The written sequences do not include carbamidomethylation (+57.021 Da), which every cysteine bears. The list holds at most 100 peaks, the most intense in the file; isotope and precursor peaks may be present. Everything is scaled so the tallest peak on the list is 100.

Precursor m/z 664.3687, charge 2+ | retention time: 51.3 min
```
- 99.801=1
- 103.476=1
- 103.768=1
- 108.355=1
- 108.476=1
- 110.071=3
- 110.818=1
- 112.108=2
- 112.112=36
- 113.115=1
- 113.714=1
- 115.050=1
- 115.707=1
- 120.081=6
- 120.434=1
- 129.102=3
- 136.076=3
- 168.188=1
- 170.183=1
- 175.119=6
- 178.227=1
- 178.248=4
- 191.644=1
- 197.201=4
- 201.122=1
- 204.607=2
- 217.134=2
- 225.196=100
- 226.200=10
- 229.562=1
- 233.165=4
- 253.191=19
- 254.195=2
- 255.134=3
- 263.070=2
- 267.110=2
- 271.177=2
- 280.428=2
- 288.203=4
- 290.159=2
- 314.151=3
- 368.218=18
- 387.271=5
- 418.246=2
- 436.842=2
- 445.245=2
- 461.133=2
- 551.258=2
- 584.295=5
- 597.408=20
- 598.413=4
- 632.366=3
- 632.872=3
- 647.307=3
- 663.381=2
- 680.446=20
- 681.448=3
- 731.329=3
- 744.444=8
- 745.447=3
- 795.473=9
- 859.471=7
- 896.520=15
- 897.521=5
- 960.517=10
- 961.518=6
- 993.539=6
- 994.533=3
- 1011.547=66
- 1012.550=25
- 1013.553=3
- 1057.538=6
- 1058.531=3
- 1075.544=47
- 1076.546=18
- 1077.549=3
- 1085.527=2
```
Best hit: (+26.02)-LIDTDM(+15.99)PIVIR
Chance of being right: 80%
Observed mass: 1326.723 Da
Assigned peaks:
  112.11 a1
  113.12 a1 isotope
  175.12 y1
  225.20 a2
  226.20 a2 isotope
  253.19 b2
  254.20 b2 isotope
  263.07 internal DM(+15.99)
  271.18 y2-NH3
  288.20 y2
  368.22 b3
  387.27 y3
  584.30 b5
  597.41 y5
  598.41 y5 isotope
  632.37 p-CH4SO²⁺
  632.87 p-CH4SO²⁺ isotope
  680.45 y6-CH4SO
  681.45 y6-CH4SO isotope
  731.33 b6
  744.44 y6
  745.45 y6 isotope
  795.47 y7-CH4SO
  859.47 y7
  896.52 y8-CH4SO
  897.52 y8-CH4SO isotope
  960.52 y8
  961.52 y8 isotope
  1011.55 y9-CH4SO
  1012.55 y9-CH4SO isotope
  1013.55 y9-CH4SO 2nd isotope
  1057.54 y9-H2O
  1058.53 y9-H2O isotope
  1075.54 y9
  1076.55 y9 isotope
  1077.55 y9 2nd isotope

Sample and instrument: The sample derives from Prevotella intermedia ATCC 25611 = DSM 20706. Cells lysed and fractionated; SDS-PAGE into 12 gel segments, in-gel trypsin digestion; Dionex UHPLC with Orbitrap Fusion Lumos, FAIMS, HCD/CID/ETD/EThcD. The sample: strain: ATCC 25611. Digestion of the proteins employed trypsin. Which instrument? Orbitrap Fusion Lumos.